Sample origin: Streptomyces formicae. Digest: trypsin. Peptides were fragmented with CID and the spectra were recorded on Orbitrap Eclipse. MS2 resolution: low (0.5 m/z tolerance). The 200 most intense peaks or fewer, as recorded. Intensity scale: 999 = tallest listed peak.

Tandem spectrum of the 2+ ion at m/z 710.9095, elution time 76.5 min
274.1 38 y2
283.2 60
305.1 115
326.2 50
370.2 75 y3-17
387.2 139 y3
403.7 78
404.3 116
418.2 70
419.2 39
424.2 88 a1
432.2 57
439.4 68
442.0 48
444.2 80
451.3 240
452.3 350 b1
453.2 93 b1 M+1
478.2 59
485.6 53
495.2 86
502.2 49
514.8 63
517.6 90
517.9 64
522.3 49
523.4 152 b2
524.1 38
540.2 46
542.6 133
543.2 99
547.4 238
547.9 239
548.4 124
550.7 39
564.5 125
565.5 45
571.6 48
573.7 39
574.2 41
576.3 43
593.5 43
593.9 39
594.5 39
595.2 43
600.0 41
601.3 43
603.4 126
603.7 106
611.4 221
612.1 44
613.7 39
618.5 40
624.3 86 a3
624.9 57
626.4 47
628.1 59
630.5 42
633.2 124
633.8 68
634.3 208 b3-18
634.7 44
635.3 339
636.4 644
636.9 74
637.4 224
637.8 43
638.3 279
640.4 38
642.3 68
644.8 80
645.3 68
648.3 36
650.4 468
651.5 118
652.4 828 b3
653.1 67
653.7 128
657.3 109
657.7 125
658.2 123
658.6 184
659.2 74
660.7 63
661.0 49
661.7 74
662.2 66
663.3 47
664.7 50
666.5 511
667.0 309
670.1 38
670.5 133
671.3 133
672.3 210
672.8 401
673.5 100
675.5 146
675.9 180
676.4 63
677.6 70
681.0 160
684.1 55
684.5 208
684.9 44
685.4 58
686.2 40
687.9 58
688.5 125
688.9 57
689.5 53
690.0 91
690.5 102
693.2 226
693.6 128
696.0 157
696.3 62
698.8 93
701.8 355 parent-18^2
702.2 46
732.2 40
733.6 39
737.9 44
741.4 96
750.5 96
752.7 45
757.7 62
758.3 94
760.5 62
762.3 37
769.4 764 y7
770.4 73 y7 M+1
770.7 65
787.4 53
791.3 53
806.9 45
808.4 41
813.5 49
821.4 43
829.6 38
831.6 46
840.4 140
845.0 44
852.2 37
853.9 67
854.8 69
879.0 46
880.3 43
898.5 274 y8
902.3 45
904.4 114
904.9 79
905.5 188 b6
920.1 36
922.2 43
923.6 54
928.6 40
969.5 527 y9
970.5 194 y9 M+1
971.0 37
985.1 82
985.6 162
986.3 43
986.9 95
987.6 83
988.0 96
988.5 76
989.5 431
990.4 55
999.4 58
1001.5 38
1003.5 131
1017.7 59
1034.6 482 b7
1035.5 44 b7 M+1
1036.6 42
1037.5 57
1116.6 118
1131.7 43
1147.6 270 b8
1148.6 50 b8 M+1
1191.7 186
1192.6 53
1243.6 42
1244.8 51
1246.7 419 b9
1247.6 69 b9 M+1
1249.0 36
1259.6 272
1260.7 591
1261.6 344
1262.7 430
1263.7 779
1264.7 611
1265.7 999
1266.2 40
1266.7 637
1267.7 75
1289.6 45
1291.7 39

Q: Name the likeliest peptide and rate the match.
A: [TMTpro]-FAEGPVELVR, very high, 99%